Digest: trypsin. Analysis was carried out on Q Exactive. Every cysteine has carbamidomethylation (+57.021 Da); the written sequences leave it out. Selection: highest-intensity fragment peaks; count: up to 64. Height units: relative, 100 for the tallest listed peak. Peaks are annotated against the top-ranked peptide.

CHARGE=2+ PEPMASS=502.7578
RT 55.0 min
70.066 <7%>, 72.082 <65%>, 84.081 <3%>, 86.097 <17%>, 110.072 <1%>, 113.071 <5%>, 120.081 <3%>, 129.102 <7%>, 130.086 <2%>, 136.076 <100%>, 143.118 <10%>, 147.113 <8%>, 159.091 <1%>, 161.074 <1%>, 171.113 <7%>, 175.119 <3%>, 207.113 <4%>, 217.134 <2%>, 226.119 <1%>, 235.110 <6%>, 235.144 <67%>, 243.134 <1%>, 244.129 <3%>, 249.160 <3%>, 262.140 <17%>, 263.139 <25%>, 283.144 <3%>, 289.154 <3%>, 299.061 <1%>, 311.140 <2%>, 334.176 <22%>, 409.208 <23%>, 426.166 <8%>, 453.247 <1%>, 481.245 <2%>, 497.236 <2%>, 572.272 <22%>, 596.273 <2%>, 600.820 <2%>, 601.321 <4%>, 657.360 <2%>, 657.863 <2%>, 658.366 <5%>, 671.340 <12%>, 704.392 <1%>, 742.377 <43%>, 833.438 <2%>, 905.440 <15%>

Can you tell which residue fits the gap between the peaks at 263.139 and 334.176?
Here the gap is 71.037, a match for alanine (A) with its residue mass of 71.037.

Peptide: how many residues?
Length: 8 residues.

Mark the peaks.
immonium Y	136.076
a2+	235.144
immonium V	72.082
y6+	742.377
b2+	263.139
y3+	409.208
y4+	572.272
b3+	334.176
y2+	262.140
y7+	905.440
y5+	671.340
internal-AV-CO	143.118
internal-YFD	426.166
y1+	147.113
internal-AV	171.113
y1-H2O+	129.102
internal-YA	235.110
internal-YA-CO	207.113
immonium K-NH3	84.081
immonium F	120.081
internal-YF-CO	283.144
y2-H2O+	244.129
internal-YF	311.140
y1-NH3+	130.086
internal-AVYF	481.245
internal-YAVY	497.236

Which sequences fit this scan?
VYAVYFDK
Assignment confidence: very strong, 99%
Alternative assignments: nothing close